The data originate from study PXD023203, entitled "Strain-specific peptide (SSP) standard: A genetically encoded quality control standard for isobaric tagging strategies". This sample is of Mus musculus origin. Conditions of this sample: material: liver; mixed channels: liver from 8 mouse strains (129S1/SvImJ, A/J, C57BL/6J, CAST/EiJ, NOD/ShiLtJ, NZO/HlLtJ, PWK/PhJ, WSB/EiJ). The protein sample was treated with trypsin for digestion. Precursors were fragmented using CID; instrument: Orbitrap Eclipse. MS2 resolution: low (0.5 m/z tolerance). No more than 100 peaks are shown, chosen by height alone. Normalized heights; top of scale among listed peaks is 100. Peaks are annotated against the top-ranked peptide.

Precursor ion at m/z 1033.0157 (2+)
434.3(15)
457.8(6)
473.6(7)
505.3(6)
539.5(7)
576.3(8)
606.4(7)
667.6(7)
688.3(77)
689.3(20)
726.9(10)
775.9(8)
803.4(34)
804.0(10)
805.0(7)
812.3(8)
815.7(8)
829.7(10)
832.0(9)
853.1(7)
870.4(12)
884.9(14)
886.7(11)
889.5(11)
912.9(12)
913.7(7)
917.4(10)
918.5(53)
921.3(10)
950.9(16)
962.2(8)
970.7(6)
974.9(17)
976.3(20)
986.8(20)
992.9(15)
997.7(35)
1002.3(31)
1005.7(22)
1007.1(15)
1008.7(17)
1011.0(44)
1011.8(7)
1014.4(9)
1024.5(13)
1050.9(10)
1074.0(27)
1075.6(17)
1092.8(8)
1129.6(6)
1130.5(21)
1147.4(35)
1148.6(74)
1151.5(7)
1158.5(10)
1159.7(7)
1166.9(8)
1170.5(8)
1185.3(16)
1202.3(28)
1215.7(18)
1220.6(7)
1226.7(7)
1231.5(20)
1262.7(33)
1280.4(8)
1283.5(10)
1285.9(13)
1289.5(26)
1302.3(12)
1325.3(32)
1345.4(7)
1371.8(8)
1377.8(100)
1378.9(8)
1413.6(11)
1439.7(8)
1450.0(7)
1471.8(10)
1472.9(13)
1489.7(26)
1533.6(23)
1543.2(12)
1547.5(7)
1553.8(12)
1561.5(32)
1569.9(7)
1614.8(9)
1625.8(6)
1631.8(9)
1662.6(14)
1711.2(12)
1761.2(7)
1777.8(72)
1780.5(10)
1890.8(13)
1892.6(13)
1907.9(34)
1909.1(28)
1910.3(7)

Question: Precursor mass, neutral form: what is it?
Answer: The value is 2064.017 Da, the product of (m/z − 1.00728) and 2.

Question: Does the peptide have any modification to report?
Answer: Yes, the following: a TMTpro tag on the N-terminus.

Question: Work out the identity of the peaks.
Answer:
688.3 → y6
803.4 → y7
917.4 → y8
1147.4 → y10
1489.7 → y13
1631.8 → y15
434.3 → b1
505.3 → b2
576.3 → b3
918.5 → b6
1148.6 → b8
1377.8 → b10
1533.6 → b12
1777.8 → b14
1890.8 → b15
1129.6 → y10-H2O
1614.8 → y15-NH3
1130.5 → y10-NH3 or b8-H2O
1262.7 → y11 or b9
689.3 → y6 iso1
1378.9 → b10 iso1

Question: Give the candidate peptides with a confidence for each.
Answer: (tmtpro)-EAAQVDMVNDGVEDLR (confidence 99%)

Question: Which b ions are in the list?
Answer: b1, b2, b3, b6, b8, b10, b12, b14 and b15.